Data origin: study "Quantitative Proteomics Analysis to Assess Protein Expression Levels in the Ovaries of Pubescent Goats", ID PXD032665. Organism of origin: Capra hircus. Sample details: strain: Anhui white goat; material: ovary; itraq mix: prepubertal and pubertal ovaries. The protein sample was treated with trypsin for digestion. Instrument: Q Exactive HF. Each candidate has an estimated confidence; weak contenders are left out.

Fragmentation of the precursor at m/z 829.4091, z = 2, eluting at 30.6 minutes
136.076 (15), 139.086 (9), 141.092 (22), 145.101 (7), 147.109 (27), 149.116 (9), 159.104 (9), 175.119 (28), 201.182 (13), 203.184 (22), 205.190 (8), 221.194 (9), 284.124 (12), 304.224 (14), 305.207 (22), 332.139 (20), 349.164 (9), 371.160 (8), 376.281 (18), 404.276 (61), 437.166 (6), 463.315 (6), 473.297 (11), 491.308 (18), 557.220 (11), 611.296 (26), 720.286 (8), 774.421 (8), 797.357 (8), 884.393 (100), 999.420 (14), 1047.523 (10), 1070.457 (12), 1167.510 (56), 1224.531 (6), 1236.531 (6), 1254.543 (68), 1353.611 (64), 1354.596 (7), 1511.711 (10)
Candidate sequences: {"[iTRAQ8plex]-VSPADSGEYVC[Propionamide]R": "fairly high"}
Modified residues: an iTRAQ 8-plex tag on the N-terminus and propionamide on C11 | Elemental formula: C63[13C]7H112N19[15N]O24S | Precursor error: -2.9 ppm | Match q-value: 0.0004 | Neutral mass: 1656.804 Da | Order not shown by the fragments: G7-E8, Y9-V10
Peak labels: 884.393: y7, 1254.543: y11, 404.276: b1, 1167.510: y10, 175.119: y1, 611.296: y4, 332.139: y2-NH3, 491.308: b2, 136.076: Imm-Y, 999.420: y8, 284.124: int PAD, 1070.457: y9, 473.297: b2-H2O, 557.220: int PADSGE, 1047.523: b8, 349.164: y2, 774.421: b5, 797.357: y6, 1236.531: y11-H2O, 437.166: int SGEY, 463.315: a2